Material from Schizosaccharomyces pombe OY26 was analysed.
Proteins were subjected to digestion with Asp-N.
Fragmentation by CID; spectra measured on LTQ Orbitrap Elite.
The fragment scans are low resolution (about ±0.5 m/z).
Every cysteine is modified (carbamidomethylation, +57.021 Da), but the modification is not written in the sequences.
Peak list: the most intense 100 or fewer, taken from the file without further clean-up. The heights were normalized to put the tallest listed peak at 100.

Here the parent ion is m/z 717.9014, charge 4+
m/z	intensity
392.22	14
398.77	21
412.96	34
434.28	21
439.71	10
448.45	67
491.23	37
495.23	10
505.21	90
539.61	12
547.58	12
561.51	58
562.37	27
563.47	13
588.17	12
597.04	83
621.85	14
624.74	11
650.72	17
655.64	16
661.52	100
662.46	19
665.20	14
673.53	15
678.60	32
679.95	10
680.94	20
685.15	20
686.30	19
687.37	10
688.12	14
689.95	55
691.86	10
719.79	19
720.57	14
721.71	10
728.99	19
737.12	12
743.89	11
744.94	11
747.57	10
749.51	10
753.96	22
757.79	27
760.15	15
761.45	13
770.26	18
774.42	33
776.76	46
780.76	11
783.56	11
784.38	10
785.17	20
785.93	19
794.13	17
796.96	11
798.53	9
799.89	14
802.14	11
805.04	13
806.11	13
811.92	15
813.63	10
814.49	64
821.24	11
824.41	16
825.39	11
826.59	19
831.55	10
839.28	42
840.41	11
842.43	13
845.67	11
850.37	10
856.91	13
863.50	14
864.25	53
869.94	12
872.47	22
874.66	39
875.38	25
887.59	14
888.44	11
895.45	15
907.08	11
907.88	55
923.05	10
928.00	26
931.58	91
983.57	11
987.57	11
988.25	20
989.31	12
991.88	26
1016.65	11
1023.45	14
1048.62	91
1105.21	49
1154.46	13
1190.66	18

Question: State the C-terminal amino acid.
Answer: Methionine, written M.

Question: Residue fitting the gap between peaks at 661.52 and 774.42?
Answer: The residue mass of leucine or isoleucine (L/I) is 113.08, which matches the gap of 112.90.

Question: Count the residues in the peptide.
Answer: Number of residues: 26.

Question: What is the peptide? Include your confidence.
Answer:
#1 DGQTREHALLAYTLGVKQLIVAVNKM, high

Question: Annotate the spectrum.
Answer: 661.52 (y6), 597.04 (b11^2), 448.45 (b8^2), 561.51 (b10^2), 839.28 (y15^2), 874.66 (y16^2), 491.23 (y4), 412.96 (b7^2), 774.42 (y7), 678.60 (b12^2), 728.99 (b13^2), 662.46 (y6 M+1), 824.41 (b7), 895.45 (b8), 1023.45 (y19^2), 392.22 (y3), 863.50 (b16^2), 887.59 (y8), 1154.46 (b21^2), 987.57 (y18^2), 825.39 (b7 M+1)

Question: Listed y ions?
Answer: y3, y4, y6, y7, y8, y15, y16, y18 and y19.